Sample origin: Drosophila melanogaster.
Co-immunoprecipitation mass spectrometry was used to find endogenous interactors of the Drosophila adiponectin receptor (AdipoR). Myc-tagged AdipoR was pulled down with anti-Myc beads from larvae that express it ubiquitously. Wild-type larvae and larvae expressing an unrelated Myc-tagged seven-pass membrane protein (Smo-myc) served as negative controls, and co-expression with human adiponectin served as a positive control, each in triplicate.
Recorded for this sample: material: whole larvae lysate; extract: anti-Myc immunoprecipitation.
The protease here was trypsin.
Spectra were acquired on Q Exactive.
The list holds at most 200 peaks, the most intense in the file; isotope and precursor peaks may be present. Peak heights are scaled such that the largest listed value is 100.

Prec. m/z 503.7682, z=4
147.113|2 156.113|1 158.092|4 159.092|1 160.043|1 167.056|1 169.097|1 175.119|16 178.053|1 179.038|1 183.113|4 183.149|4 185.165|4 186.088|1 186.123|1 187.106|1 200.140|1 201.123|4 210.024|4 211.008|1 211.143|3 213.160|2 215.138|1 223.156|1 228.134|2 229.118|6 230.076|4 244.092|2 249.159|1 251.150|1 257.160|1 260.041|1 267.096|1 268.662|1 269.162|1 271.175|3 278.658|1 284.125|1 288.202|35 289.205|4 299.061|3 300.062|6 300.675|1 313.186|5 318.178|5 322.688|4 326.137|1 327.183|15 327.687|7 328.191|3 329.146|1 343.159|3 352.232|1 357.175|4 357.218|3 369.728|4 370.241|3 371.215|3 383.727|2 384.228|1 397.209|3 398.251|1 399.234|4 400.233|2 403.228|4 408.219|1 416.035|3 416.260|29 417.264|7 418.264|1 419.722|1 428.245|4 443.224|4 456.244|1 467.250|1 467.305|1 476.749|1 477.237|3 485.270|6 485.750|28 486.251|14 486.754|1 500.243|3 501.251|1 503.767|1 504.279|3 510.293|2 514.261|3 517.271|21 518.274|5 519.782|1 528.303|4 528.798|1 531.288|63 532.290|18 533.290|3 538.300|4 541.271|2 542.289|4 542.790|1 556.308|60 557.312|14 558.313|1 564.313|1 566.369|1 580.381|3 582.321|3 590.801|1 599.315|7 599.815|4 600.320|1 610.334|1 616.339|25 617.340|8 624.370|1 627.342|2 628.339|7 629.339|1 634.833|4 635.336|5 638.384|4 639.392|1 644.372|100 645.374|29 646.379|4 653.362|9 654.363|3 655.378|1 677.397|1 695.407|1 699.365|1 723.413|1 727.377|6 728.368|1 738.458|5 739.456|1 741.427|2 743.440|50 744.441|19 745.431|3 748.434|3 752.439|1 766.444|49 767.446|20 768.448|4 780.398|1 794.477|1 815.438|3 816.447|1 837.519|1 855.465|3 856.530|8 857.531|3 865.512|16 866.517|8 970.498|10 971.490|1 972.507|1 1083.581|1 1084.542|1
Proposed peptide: RKDVEINDLNAQVNDLR
Confidence: almost certain
Modified residues: none | Elemental formula: C83H142N28O30 | Calculated mass: 2011.0447 Da | Mass error: -0.5 ppm | Bonds covered: 12 of 16 | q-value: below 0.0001 | Neutral mass: 2011.044 Da | Order taken from the database: R1-E5
Ion assignments: y1-NH3 = 158.092; y1 = 175.119; y2-NH3 = 271.175; y2 = 288.202; y2 M+1 = 289.205; VND internal = 329.146; IND internal = 343.159; EIN internal = 357.175; b6++ = 371.215; y3 = 403.228; y7++ = 408.219; b7-NH3++ = 419.722; VEIN internal = 456.244; b8-H2O++ = 476.749; b8-NH3++ = 477.237; b8++ = 485.750; b8++ M+1 = 486.251; b8++ M+2 = 486.754; y4-NH3 = 500.243; y4-NH3 M+1 = 501.251; parent++++ = 503.767; y4 = 517.271; y4 M+1 = 518.274; b9++ = 542.289; b9++ M+1 = 542.790; b10-NH3++ = 590.801; b10++ = 599.315; b10++ M+1 = 599.815; b10++ M+2 = 600.320; b5-H2O = 610.334; y5 = 616.339; y5 M+1 = 617.340; b5 = 628.339; b5 M+1 = 629.339; b11++ = 634.833; b11++ M+1 = 635.336; b6-H2O = 723.413; y6-NH3 = 727.377; b6 = 741.427; y7 = 815.438; y7 M+1 = 816.447; b7 = 855.465; b8 = 970.498; b9 = 1083.581